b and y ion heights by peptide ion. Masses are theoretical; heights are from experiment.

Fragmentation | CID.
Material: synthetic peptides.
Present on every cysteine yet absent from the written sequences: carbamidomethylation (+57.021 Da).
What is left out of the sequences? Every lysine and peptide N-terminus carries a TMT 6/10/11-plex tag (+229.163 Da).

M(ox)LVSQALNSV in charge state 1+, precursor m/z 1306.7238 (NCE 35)
377.206 3 b1+
490.290 9 b2+
589.358 35 b3+
676.390 13 b4+
718.373 1 y7+
804.449 42 b5+
817.441 1 y8+
875.486 78 b6+
930.525 4 y9+
988.570 100 b7+
1102.613 91 b8+
1189.645 80 b9+

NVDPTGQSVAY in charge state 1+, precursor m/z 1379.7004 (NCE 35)
443.282 7 b2+
558.308 100 b3+
624.299 1 y6+
655.361 2 b4+
756.409 10 b5+
813.430 8 b6+
822.399 16 y8+
937.426 2 y9+
941.489 32 b7+
1028.521 32 b8+
1127.589 52 b9+
1198.627 78 b10+

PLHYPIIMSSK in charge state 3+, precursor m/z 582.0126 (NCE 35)
289.187 5 b3++
370.718 9 b4++
376.276 15 y1+
397.736 2 y5++
419.245 13 b5++
440.307 5 b2+
463.308 28 y2+
475.787 85 b6++
502.804 38 y7++
532.329 100 b7++
550.340 56 y3+
597.849 29 b8++
641.365 16 b9++
681.380 49 y4+
684.881 6 b10++
740.429 46 b4+
794.464 36 y5+
907.548 2 y6+
950.566 3 b6+
1004.601 5 y7+
1063.650 2 b7+

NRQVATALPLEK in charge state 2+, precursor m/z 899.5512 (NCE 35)
344.213 2 b1+
376.276 33 y1+
485.785 2 b7++
500.314 6 b2+
500.816 2 y7++
505.318 13 y2+
542.327 10 b8++
590.854 5 b9++
618.402 2 y3+
628.373 3 b3+
647.396 7 b10++
649.898 3 y10++
711.917 15 b11++
715.455 100 y4+
727.441 15 b4+
727.948 4 y11++
798.478 13 b5+
828.539 16 y5+
970.563 13 b7+
1000.624 14 y7+
1071.661 11 y8+
1083.647 63 b8+
1170.729 12 y9+
1180.700 2 b9+
1293.784 11 b10+
1298.788 14 y10+
1422.827 54 b11+
1454.889 3 y11+

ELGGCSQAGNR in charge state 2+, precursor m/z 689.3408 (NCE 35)
273.143 5 y5++
289.162 6 y2+
316.659 3 y6++
346.183 8 y3+
359.213 90 b1+
396.674 1 y7++
417.220 19 y4+
425.185 3 y8++
453.696 3 y9++
472.297 54 b2+
510.238 13 y10++
529.318 31 b3+
545.279 13 y5+
586.340 21 b4+
632.311 30 y6+
746.370 36 b5+
792.342 14 y7+
833.402 38 b6+
849.363 45 y8+
906.385 100 y9+
961.461 52 b7+
1019.469 77 y10+
1032.498 62 b8+
1089.520 17 b9+
1203.562 49 b10+

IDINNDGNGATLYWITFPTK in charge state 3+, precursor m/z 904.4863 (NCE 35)
376.276 8 y1+
477.323 3 y2+
561.331 3 y7++
571.365 4 b3+
574.376 100 y3+
685.408 1 b4+
721.445 35 y4+
799.451 3 b5+
822.492 31 y5+
914.478 3 b6+
935.576 12 y6+
1071.047 1 y17++
1085.542 3 b8+
1121.656 5 y7+
1213.601 6 b10+
1284.719 3 y8+
1314.649 3 b11+
1427.733 10 b12+
1590.796 12 b13+

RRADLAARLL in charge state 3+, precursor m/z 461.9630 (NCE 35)
271.690 14 b2++
307.208 9 b3++
328.726 5 y6++
364.722 100 b4++
386.271 18 b1+
421.264 3 b5++
421.758 2 y8++
472.324 2 y4+
492.301 1 b7++
499.809 4 y9++
543.361 10 y5+
570.352 2 b8++
613.410 5 b3+
626.894 2 b9++
656.445 57 y6+
771.472 2 y7+
842.509 2 y8+

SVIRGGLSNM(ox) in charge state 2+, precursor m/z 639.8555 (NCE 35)
280.096 6 y2+
317.202 10 b1+
367.128 6 y3+
371.742 3 b5++
416.271 16 b2+
456.795 9 b7++
480.212 1 y4+
500.311 18 b8++
529.355 21 b3+
557.333 100 b9++
594.255 31 y6+
685.456 16 b4+
742.477 3 b5+
750.356 7 y7+
799.499 7 b6+
863.440 13 y8+
912.583 10 b7+
962.509 13 y9+
999.615 9 b8+
1113.658 10 b9+

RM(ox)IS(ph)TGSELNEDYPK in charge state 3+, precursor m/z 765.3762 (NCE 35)
267.157 2 b2++
318.700 2 y3++
323.699 3 b3++
376.276 28 y1+
386.271 4 b1+
457.722 1 b5++
473.328 100 y2+
486.233 4 b6++
497.756 2 y6++
529.749 4 b7++
533.307 3 b2+
554.298 3 y7++
594.270 18 b8++
618.819 12 y8++
636.392 75 y3+
646.391 8 b3+
650.812 20 b9++
662.335 3 y9++
690.846 6 y10++
707.834 34 b10++
741.370 24 y11++
751.419 34 y4+
772.355 12 b11++
813.389 2 b4+
829.868 80 b12++
880.461 20 y5+
881.411 13 y13++
911.400 62 b13++
914.437 3 b5+
954.929 2 y14++
959.926 3 b14++
971.458 3 b6+
994.504 29 y6+
1058.490 3 b7+
1107.588 12 y7+
1187.533 2 b8+
1236.631 4 y8+
1300.617 3 b9+
1323.663 2 y9+
1380.684 2 y10+